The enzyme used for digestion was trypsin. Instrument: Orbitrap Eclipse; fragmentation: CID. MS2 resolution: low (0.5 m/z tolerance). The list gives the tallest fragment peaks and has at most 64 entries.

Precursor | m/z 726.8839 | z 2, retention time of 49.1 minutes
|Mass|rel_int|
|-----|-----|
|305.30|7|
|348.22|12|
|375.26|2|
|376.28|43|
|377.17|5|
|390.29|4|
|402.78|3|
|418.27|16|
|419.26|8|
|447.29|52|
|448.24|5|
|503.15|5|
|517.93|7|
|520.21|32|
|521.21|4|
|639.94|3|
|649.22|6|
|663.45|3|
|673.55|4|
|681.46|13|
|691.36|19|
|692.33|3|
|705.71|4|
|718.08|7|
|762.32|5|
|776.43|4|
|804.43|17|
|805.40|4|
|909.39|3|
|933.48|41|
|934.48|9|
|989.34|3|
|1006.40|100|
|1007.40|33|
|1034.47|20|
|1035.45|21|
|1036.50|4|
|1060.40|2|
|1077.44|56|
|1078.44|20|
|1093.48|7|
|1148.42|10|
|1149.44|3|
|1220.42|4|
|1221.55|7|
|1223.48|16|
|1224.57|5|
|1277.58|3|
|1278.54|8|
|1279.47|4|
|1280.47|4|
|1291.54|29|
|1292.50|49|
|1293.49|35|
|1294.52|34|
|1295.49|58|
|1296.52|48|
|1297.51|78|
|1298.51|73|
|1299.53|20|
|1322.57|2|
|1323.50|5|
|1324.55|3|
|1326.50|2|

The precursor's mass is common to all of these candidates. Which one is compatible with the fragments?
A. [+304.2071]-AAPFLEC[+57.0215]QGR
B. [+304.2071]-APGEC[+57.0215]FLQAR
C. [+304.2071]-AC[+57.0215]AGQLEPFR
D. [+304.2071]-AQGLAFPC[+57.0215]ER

[+304.2071]-AAPFLEC[+57.0215]QGR, labeled A. Matches among the b and y ions: 14 for A, 3 for B, 5 for C and 6 for D.

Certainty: confident
Fragment assignments: a1 = 348.22; b1 = 376.28; b1 iso1 = 377.17; b2 = 447.29; b2 iso1 = 448.24; y4-NH3 = 503.15; y4 = 520.21; y4 iso1 = 521.21; y5 = 649.22; a4 = 663.45; b4 = 691.36; b4 iso1 = 692.33; y6 = 762.32; a5 = 776.43; b5 = 804.43; b5 iso1 = 805.40; y7 = 909.39; b6 = 933.48; b6 iso1 = 934.48; y8-NH3 = 989.34; y8 = 1006.40; y8 iso1 = 1007.40; y9-NH3 = 1060.40; y9 = 1077.44; y9 iso1 = 1078.44; b7 = 1093.48; b8 = 1221.55; b9 = 1278.54; b9 iso1 = 1279.47